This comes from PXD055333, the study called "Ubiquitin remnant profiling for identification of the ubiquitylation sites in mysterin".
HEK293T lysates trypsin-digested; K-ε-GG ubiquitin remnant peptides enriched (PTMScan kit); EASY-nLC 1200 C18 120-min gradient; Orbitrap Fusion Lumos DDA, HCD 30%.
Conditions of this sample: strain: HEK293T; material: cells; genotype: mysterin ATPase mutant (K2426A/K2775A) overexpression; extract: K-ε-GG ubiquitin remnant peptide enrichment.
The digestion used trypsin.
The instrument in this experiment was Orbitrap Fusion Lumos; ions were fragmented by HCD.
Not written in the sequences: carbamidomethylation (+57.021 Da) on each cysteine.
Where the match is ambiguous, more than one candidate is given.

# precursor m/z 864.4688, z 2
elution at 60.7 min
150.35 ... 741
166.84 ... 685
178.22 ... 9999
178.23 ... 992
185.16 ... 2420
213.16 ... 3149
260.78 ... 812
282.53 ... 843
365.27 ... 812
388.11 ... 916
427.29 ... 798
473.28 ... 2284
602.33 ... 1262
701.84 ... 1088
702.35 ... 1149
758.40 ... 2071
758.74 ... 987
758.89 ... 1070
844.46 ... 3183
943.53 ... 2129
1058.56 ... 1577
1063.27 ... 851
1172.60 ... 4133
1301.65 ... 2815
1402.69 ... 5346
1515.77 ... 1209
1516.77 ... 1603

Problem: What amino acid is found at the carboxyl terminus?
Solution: Arginine, i.e. R.

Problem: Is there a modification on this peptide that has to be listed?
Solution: Yes. Present: a diglycine remnant of ubiquitin on K9.

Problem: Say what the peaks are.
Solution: y4 at 473.28; y6 +K(gg)E at 844.46; y7 +V at 943.53; y8 +D at 1058.56; y9 +N at 1172.60; y10 +E at 1301.65; y11 +T at 1402.69; y11++ at 701.84; y12 +I at 1515.77; b2 +VL at 213.16; b4 +IT at 427.29; a2 at 185.16; y11++ isotope at 702.35; y12 isotope at 1516.77

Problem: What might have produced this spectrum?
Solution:
- VLITENDVK(gg)EGLQR: confident, 99%

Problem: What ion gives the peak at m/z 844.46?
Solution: m/z 844.46, ion y6, the last 6 residues (KEGLQR), charge 1+.

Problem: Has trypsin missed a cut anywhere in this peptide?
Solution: Missed sites: 0.

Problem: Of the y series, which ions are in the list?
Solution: y4, y6, y7, y8, y9, y10, y11 and y12.

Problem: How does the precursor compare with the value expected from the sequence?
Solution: theoretical_mz=864.4680; error=+1.0 ppm.